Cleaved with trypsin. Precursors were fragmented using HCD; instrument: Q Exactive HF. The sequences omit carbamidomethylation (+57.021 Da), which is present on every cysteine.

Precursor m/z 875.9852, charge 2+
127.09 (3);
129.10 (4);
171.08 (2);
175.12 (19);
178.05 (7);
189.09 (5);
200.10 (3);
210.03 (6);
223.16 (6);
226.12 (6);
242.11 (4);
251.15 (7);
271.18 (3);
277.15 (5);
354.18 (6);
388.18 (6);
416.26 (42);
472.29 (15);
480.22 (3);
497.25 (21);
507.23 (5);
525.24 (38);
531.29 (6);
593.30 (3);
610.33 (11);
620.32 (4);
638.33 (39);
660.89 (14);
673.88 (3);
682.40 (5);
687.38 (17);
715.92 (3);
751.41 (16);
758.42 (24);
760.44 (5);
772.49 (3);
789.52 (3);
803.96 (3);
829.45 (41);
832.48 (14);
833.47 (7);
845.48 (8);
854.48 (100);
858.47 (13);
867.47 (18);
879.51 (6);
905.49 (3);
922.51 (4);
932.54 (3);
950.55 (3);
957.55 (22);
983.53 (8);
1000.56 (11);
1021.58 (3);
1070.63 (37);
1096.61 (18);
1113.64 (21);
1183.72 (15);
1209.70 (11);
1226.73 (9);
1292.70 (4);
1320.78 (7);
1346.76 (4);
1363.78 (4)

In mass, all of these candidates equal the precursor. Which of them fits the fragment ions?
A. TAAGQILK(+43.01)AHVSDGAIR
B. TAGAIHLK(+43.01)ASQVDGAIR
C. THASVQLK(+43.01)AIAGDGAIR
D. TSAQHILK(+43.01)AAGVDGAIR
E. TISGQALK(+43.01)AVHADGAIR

Best fit: D

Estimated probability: 90%
Annotation:
175.12 → y1
416.26 → y4
531.29 → y5
687.38 → y7
758.42 → y8
829.45 → y9
1000.56 → y10
1113.64 → y11
1226.73 → y12
1363.78 → y13
682.40 → y13^2+
189.09 → b2
388.18 → b4
525.24 → b5
638.33 → b6
751.41 → b7
922.51 → b8
271.18 → y2-NH3
983.53 → y10-NH3
1096.61 → y11-NH3
1209.70 → y12-NH3
1346.76 → y13-NH3
673.88 → y13-NH3^2+
171.08 → b2-H2O
242.11 → b3-H2O
507.23 → b5-H2O
620.32 → b6-H2O
905.49 → b8-NH3
497.25 → a5
610.33 → a6
867.47 → prec-NH3^2+
200.10 → internal-AQ
223.16 → internal-HI-CO
251.15 → internal-HI